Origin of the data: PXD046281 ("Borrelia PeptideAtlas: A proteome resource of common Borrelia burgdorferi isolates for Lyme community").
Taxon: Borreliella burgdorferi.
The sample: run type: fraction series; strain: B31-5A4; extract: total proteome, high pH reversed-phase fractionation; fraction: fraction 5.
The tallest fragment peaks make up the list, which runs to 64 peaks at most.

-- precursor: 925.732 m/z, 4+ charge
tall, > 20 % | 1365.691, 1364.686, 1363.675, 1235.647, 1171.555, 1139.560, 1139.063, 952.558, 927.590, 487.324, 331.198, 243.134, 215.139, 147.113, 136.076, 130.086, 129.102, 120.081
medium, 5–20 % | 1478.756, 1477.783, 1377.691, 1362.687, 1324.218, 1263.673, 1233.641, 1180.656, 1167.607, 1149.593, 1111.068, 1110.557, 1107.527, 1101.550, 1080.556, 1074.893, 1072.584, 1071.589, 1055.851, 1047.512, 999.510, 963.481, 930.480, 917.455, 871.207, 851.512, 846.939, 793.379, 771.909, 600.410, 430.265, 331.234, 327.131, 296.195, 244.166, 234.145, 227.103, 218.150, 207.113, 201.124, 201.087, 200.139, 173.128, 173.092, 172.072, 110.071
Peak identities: nothing assigned
Candidate sequences: none found
Precursor neutral mass: 3698.899 Da